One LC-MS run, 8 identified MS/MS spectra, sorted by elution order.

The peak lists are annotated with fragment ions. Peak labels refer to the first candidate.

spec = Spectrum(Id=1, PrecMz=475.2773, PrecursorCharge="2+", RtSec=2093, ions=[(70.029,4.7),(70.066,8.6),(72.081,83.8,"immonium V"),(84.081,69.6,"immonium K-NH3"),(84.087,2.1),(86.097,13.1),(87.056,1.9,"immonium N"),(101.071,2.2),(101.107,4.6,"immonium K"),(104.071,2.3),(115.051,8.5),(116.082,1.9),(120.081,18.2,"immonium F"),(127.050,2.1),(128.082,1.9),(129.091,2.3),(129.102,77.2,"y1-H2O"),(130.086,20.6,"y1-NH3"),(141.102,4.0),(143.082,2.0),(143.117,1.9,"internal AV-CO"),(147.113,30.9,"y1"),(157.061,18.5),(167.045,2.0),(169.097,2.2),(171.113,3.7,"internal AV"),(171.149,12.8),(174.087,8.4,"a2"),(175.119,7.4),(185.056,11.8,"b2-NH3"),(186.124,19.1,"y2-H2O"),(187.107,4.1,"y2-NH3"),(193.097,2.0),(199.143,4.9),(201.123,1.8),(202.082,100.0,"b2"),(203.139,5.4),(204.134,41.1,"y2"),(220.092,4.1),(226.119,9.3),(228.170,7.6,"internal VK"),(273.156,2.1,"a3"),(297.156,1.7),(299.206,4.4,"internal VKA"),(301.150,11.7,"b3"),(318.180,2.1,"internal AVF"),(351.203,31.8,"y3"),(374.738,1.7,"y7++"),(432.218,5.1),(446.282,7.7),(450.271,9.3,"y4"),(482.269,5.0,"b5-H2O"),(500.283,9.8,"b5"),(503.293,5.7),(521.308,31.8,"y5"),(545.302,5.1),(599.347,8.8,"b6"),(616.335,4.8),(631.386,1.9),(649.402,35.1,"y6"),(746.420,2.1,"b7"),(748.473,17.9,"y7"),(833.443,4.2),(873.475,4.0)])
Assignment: SNVKAVFGK (prob. 99%)
Share of listed intensity explained: 80%
Residues whose order the peaks leave open: S1-N2

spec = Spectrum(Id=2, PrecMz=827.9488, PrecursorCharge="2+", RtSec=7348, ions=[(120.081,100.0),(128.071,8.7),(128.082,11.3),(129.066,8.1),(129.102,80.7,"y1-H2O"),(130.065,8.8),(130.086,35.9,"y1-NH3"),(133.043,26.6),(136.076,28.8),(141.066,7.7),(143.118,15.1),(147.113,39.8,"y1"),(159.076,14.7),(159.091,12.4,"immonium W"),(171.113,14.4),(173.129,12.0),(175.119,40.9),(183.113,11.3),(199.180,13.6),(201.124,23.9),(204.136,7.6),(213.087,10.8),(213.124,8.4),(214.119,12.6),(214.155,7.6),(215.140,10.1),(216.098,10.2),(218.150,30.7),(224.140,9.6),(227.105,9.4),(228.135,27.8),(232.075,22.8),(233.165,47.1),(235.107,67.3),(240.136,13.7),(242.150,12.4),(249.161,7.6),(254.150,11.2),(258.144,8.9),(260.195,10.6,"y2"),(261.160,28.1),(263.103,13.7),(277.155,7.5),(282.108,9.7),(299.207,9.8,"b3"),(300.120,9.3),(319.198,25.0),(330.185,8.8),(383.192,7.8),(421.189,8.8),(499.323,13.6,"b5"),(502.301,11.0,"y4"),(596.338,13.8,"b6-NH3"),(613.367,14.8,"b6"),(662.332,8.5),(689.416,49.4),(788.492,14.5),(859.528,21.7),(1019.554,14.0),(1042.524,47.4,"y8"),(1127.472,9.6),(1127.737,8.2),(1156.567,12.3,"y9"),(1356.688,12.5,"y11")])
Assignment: KGISLNPEQWNQLK (prob. 90%)
Share of listed intensity explained: 25%
Residues whose order the peaks leave open: K1-I3, S4-L5, P7-W10, N11-Q12

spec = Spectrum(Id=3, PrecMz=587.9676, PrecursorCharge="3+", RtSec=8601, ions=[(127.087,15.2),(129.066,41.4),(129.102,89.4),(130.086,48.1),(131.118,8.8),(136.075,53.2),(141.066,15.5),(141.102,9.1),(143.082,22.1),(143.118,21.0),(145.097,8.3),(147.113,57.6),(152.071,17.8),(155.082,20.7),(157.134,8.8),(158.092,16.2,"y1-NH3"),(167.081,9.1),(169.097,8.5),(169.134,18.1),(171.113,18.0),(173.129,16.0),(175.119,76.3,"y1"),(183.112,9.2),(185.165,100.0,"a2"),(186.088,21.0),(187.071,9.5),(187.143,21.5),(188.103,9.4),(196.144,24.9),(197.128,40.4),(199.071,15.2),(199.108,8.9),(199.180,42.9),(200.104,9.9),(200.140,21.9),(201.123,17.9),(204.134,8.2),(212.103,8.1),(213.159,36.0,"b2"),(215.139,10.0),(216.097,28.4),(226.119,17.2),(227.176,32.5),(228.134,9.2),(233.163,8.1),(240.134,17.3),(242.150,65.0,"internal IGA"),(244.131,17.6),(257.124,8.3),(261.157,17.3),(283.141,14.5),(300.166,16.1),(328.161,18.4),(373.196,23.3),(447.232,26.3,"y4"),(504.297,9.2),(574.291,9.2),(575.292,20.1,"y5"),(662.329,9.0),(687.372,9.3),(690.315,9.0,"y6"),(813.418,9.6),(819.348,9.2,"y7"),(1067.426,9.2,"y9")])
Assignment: VIGALLQTM(ox)EDQGSQR (prob. 90%)
Share of listed intensity explained: 26%
Residues whose order the peaks leave open: V1-I2, G3-Q7, T8-M9, G13-Q15

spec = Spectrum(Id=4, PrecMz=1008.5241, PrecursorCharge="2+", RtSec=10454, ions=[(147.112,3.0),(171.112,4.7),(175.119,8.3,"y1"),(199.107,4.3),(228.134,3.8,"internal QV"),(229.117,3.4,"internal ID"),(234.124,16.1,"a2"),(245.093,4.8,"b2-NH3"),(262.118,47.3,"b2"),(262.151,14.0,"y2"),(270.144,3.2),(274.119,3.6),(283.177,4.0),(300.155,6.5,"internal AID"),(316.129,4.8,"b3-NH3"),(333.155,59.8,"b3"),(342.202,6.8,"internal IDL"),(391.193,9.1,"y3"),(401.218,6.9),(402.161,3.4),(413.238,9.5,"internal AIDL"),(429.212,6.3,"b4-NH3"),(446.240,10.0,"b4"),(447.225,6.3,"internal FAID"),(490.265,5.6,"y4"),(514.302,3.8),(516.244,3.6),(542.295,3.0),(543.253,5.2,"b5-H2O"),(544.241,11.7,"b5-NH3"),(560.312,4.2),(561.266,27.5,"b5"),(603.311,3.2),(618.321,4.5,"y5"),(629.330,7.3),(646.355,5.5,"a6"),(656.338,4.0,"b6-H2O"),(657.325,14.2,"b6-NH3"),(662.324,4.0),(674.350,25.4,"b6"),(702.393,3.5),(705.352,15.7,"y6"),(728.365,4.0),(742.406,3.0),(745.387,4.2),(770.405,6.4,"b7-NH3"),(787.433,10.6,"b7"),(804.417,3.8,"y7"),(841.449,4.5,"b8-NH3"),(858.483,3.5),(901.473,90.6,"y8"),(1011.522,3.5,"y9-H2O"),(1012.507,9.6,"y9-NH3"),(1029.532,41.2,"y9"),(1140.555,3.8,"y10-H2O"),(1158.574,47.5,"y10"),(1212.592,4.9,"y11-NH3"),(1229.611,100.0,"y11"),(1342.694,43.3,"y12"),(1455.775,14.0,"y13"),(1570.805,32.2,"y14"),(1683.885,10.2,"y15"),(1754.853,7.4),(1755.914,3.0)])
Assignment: NFAIDLIAEQPVSQVESR (prob. 99%)
Share of listed intensity explained: 89%
Residues whose order the peaks leave open: N1-F2

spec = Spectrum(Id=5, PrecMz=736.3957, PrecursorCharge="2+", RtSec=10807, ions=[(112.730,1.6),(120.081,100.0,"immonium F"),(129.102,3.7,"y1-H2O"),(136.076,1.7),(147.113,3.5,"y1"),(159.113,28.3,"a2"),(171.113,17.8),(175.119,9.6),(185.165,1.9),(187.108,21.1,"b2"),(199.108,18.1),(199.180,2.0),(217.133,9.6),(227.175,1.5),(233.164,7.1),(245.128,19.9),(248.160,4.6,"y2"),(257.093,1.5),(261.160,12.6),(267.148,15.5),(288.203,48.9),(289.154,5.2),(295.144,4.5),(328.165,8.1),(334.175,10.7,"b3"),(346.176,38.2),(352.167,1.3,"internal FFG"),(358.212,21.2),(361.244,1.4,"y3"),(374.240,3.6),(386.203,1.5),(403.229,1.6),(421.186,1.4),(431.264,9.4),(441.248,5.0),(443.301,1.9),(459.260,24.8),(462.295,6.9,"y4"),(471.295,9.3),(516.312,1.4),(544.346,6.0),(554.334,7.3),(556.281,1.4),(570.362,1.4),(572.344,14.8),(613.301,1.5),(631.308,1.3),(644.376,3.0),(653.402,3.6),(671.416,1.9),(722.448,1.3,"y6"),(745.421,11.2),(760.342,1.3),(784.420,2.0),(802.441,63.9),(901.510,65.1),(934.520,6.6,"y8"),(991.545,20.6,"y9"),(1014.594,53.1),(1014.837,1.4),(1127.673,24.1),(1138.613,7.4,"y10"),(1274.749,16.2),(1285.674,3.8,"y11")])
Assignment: SVFFGPDFITITK (prob. 99%)
Share of listed intensity explained: 27%
Residues whose order the peaks leave open: S1-V2, P6-D7, F8-I9
Looks chimeric with: TPFLLVGTQIDLR, charge 2, m/z 736.93; its peaks: y1 175.119, b2 199.108, y2 288.203, b3 346.176, y3 403.229, b4 459.260, y4 516.312, b5 572.344, y5 644.376, b6 671.416, y6 745.421, y7 802.441, y8 901.510, y9 1014.594, y10 1127.673, y11 1274.749

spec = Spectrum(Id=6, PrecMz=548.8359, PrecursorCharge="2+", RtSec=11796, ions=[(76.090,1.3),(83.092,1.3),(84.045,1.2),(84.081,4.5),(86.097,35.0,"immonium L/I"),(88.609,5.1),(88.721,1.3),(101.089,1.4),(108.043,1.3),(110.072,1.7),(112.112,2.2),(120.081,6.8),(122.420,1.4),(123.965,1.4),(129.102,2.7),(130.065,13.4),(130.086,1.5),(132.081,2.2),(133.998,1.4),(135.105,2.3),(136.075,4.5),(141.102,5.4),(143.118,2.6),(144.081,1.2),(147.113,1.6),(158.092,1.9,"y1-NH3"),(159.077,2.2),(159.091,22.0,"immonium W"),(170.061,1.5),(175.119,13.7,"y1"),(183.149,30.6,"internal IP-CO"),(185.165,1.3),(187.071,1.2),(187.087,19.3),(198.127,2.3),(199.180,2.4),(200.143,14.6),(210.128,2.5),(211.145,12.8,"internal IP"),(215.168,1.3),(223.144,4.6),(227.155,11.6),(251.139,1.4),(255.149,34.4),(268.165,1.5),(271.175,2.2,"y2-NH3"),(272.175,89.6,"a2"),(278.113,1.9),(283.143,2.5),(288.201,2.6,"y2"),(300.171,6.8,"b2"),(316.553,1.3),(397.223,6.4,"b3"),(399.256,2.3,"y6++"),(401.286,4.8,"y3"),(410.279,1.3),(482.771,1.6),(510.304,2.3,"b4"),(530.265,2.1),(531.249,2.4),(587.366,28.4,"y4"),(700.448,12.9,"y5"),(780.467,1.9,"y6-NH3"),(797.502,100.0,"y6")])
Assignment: WIPLWLLR (prob. 99%)
Share of listed intensity explained: 67%
Residues whose order the peaks leave open: W1-I2

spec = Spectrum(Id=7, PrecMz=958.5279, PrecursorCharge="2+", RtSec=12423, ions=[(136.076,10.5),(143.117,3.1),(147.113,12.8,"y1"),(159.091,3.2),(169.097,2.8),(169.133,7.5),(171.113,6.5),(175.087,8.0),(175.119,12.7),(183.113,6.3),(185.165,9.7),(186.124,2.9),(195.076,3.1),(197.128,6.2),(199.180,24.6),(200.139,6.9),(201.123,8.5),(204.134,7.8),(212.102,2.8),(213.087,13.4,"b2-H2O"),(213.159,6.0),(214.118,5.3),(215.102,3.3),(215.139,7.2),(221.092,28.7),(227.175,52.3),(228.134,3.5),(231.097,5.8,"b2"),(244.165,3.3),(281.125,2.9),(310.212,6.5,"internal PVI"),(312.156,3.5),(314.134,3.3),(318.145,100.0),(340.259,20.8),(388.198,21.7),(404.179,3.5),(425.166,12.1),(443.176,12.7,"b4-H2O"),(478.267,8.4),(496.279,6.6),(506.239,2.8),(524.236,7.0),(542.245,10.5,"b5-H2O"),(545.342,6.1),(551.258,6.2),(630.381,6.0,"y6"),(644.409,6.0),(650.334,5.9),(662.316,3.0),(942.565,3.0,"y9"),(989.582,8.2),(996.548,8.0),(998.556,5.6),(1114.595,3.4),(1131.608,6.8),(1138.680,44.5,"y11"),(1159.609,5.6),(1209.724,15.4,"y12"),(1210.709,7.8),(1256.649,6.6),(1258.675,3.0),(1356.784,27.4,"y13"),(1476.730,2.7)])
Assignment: ETETVFAPVIQAGLEALK (prob. 90%)
Share of listed intensity explained: 23%
Residues whose order the peaks leave open: E1-T2, E3-V5, P8-V9, I10-A12, G13-L17

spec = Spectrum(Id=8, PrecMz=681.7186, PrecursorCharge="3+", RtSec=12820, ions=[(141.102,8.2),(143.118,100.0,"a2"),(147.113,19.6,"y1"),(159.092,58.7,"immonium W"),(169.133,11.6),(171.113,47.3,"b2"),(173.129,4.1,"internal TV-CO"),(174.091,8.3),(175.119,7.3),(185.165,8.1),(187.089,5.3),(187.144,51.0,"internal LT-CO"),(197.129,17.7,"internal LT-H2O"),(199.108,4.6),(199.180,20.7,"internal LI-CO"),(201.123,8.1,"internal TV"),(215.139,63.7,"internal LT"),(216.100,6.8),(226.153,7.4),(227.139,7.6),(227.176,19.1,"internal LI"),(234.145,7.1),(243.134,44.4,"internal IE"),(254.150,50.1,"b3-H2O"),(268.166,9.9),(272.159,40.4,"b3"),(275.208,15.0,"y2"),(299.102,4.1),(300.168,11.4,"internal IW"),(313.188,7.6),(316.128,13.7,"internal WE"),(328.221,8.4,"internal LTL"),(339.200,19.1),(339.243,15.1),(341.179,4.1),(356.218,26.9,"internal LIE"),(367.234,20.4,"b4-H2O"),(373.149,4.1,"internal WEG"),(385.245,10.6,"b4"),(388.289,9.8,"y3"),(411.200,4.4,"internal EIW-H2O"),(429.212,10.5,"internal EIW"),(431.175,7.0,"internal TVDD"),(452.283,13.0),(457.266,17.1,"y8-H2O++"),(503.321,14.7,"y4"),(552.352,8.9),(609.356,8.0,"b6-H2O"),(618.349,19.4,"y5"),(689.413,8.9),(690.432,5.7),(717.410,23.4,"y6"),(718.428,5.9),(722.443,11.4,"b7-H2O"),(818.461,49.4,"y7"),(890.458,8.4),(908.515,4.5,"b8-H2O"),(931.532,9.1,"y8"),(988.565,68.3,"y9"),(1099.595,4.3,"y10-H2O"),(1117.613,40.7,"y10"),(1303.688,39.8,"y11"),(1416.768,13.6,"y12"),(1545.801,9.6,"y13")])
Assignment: GLTLIEIWEGLTVDDIKK (prob. 99%)
Share of listed intensity explained: 84%
Residues whose order the peaks leave open: G1-L2

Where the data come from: Sample origin: Taeniopygia guttata. The study characterises the germline-restricted chromosome (GRC) of the zebra finch and tests whether GRC-linked gene paralogs are translated. Testes from seven males and ovaries from two females were analysed by gel-fractionated shotgun proteomics, searching for peptides specific to GRC-linked versus autosomal paralogs. The sample: run type: fraction series; extract: RIPA buffer protein extract, SDS-PAGE in-gel tryptic digest. The protease here was trypsin. How were the spectra acquired? On Q Exactive, using HCD.